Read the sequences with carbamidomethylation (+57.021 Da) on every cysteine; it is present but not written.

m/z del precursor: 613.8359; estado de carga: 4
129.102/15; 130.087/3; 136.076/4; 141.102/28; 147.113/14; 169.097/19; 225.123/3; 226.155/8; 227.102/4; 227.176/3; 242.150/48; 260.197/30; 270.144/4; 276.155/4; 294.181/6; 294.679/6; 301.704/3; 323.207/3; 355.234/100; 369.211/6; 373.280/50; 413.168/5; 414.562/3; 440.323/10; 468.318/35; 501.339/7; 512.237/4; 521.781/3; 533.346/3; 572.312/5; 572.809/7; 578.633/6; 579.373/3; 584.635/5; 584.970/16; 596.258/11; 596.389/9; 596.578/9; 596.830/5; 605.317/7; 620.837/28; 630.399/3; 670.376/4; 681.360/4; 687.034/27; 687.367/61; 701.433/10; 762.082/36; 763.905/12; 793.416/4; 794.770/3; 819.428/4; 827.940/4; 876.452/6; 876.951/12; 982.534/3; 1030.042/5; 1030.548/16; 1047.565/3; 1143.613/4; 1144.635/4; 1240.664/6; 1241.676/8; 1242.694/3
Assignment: APPKPPLPEGEVPPPRPPPPEEK - 99%
Modified residues: none | Theoretical neutral mass: 2451.3162 Da | Mass error: -0.7 ppm | Matched intensity: 44% | Cleavages seen: 10 of 22 | Source protein: Vinculin (VCL, P18206) | Location: 859-881 | Protein's organism: Homo sapiens | Residues the ladder does not order: A1-P2, P3-K4, P8-E11, P14-R16, P17-E21
Fragment ions:
129.102/15 [y1-H2O+]; 130.087/3 [y1-NH3+]; 136.076/4 [?]; 141.102/28 [a2+]; 147.113/14 [y1+]; 169.097/19 [b2+]; 225.123/3 [?]; 226.155/8 [?]; 227.102/4 [?]; 227.176/3 [?]; 242.150/48 [?]; 260.197/30 [?]; 270.144/4 [?]; 276.155/4 [y2+]; 294.181/6 [internal VPP]; 294.679/6 [b6++]; 301.704/3 [?]; 323.207/3 [internal PPK]; 355.234/100 [?]; 369.211/6 [?]; 373.280/50 [?]; 413.168/5 [internal PEGE]; 414.562/3 [?]; 440.323/10 [?]; 468.318/35 [?]; 501.339/7 [?]; 512.237/4 [internal PEGEV]; 521.781/3 [?]; 533.346/3 [internal PKPPL]; 572.312/5 [y10++]; 572.809/7 [y10++ isotope]; 578.633/6 [?]; 579.373/3 [?]; 584.635/5 [y16+++]; 584.970/16 [?]; 596.258/11 [?]; 596.389/9 [?]; 596.578/9 [?]; 596.830/5 [?]; 605.317/7 [?]; 620.837/28 [y11++]; 630.399/3 [internal PPKPPL]; 670.376/4 [y12++]; 681.360/4 [?]; 687.034/27 [y19+++]; 687.367/61 [y19+++ isotope]; 701.433/10 [b7+]; 762.082/36 [y21+++]; 763.905/12 [?]; 793.416/4 [y7+]; 794.770/3 [?]; 819.428/4 [?]; 827.940/4 [?]; 876.452/6 [y16++]; 876.951/12 [y16++ isotope]; 982.534/3 [?]; 1030.042/5 [y19++]; 1030.548/16 [?]; 1047.565/3 [?]; 1143.613/4 [y10+]; 1144.635/4 [?]; 1240.664/6 [y11+]; 1241.676/8 [y11+ isotope]; 1242.694/3 [?]

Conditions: The sample under study is from Homo sapiens. Fragmented using HCD.